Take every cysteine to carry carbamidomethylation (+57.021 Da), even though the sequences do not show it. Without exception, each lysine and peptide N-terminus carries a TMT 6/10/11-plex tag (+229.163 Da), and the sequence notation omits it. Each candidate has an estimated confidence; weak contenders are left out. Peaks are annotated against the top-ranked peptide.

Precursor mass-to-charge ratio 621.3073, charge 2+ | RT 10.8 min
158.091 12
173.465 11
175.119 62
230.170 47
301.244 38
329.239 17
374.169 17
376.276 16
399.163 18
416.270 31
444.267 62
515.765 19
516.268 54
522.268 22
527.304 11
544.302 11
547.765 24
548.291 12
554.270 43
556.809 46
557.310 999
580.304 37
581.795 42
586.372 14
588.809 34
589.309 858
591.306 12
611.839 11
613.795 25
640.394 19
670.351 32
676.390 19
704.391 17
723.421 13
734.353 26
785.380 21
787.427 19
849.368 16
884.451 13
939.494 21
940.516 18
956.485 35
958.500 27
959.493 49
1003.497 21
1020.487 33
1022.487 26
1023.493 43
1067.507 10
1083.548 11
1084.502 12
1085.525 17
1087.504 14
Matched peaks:
* 175.12 = y1
* 329.24 = b1
* 444.27 = b2
* 591.31 = b3
* 704.39 = b4
* 1067.51 = b7
* 158.09 = y1-17
* 374.17 = y3-17
* 734.35 = y6-64
* 527.30 = b3-64
* 640.39 = b4-64
* 787.43 = b5-64
* 1003.50 = b7-64
* 301.24 = a1
* 416.27 = a2
* 676.39 = a4
* 589.31 = precursor-64^2
* 230.17 = cleaved tag
Sequence: VDM[+15.9949]LM[+15.9949]SER
Estimated confidence: 90%
Mods: oxidation on M3 and oxidation on M5 | Share of listed intensity explained: 41% | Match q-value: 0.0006 | Protein's organism: Chlamydomonas reinhardtii | Order taken from the database: M5-E7

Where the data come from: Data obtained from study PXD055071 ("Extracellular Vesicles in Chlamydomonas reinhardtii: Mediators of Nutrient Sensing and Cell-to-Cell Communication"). Sample: Chlamydomonas reinhardtii. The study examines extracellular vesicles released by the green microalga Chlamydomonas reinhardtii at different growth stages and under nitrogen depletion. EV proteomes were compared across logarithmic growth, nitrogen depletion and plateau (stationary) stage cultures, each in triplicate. The sample: material: extracellular vesicles from culture medium. The proteins were cleaved with trypsin. Spectra from Orbitrap Fusion, fragmentation method HCD.